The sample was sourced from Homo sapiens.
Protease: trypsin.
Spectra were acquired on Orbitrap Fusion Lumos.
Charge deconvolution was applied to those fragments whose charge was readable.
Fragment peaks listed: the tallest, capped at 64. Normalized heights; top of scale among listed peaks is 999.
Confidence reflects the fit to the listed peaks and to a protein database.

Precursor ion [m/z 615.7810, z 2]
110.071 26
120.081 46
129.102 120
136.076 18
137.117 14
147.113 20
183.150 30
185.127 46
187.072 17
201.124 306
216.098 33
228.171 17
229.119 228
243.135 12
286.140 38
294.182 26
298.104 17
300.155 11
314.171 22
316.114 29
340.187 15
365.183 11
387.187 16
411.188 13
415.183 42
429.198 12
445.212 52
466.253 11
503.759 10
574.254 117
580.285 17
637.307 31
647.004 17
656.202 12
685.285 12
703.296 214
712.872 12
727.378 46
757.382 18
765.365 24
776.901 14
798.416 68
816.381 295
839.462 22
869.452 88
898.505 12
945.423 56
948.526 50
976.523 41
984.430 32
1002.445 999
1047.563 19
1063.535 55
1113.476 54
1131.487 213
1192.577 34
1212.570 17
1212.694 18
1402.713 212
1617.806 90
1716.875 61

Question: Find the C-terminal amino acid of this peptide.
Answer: The residue is arginine (R).

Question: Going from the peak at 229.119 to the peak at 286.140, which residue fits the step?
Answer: The separation is 57.021, consistent with glycine (G) at residue mass 57.021.

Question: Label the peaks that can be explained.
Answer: 185.127 = y1+, 187.072 = internal-EG, 201.124 = a2+, 229.119 = b2+, 243.135 = internal-EL, 286.140 = b3+, 298.104 = internal-EGE-H2O, 300.155 = internal-GEL, 314.171 = y2+, 316.114 = internal-EGE, 387.187 = a4+, 415.183 = b4+, 429.198 = internal-EGEL, 445.212 = y3+, 574.254 = y4+, 685.285 = y5-H2O+, 703.296 = y5+, 816.381 = y6+, 945.423 = y7+, 984.430 = y8-H2O+, 1002.445 = y8+, 1113.476 = y9-H2O+, 1131.487 = y9+

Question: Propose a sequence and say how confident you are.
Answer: VEGELEEMER(+10) [0.99]

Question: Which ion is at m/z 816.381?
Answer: The signal at m/z 816.381 corresponds to y6+, namely the last 6 residues (LEEMER), charge 1+.